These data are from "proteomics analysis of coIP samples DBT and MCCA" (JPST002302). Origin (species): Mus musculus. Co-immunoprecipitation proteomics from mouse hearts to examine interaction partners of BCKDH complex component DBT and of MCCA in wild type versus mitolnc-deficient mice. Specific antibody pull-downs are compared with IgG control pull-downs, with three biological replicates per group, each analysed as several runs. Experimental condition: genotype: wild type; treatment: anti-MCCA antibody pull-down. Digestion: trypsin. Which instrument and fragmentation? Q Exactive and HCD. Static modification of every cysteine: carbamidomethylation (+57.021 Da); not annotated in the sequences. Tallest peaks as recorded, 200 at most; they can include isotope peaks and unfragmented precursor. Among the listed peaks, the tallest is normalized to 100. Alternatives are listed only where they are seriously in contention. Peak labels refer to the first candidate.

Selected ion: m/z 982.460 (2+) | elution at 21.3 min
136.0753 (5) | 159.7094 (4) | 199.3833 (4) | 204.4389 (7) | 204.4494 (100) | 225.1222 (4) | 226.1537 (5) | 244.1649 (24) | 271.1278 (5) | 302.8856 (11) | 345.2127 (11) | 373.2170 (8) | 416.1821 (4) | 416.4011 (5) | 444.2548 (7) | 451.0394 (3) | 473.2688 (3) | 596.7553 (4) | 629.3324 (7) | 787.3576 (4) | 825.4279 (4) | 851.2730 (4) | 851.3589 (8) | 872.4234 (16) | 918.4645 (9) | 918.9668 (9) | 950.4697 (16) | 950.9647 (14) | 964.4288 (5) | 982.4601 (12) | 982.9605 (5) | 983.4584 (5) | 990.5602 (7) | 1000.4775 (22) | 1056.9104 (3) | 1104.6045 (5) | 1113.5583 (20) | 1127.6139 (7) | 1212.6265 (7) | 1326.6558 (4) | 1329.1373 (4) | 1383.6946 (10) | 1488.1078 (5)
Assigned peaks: 373.2170 y3+ +PTR, 444.2548 y4+ +A, 629.3324 y6+ +GQ, 872.4234 y9+ +GGE, 1000.4775 y10+ +Q, 1113.5583 y11+ +I, 1212.6265 y12+ +V, 1326.6558 y13+ +N, 1383.6946 y14+ +G, 271.1278 b2+ +(+42.01)-EV, 851.3589 b7+, 964.4288 b8+ +I, 416.1821 b3-H2O+, 787.3576 b7-CH4SO+, 982.4601 precursor++, 136.0753 Y immonium, 982.9605 precursor++ iso1, 983.4584 precursor++ iso2
Best match: (+42.01)-EVYM(+15.99)GNVIQGGEGQAPTR [0.80]; alternatively other [0.20]